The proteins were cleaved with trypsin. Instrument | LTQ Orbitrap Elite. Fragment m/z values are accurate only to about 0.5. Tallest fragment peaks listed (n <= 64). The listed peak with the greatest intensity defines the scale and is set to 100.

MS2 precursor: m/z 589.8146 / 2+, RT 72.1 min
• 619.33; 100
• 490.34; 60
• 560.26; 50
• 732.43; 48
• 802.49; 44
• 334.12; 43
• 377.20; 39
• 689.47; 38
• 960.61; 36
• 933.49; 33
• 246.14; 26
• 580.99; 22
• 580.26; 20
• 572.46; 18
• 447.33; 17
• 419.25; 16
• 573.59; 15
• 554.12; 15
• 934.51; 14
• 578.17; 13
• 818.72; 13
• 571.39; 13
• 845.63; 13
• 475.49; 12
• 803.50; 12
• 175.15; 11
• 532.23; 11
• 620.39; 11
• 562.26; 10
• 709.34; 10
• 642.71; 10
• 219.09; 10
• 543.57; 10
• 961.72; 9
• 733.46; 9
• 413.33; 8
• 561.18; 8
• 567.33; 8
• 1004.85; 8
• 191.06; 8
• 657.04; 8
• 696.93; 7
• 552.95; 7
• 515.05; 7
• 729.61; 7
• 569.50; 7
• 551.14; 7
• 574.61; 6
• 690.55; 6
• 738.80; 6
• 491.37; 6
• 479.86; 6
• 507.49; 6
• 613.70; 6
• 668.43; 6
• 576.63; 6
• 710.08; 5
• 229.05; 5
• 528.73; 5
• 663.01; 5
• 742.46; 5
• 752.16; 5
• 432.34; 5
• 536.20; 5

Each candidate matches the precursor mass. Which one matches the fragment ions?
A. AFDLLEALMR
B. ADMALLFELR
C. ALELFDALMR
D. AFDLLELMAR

Pick D, AFDLLELMAR. Matches (b and y ions) = 14 for A, 3 for B, 8 for C and 17 for D.

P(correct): 99%
Identified fragments: 175.15 -> y1, 191.06 -> a2, 219.09 -> b2, 229.05 -> y2-NH3, 246.14 -> y2, 334.12 -> b3, 377.20 -> y3, 419.25 -> a4, 447.33 -> b4, 490.34 -> y4, 491.37 -> y4 isotope, 560.26 -> b5, 561.18 -> b5 isotope, 580.99 -> precursor-H2O++, 619.33 -> y5, 620.39 -> y5 isotope, 689.47 -> b6, 690.55 -> b6 isotope, 732.43 -> y6, 733.46 -> y6 isotope, 802.49 -> b7, 803.50 -> b7 isotope, 845.63 -> y7, 933.49 -> b8, 934.51 -> b8 isotope, 960.61 -> y8, 961.72 -> y8 isotope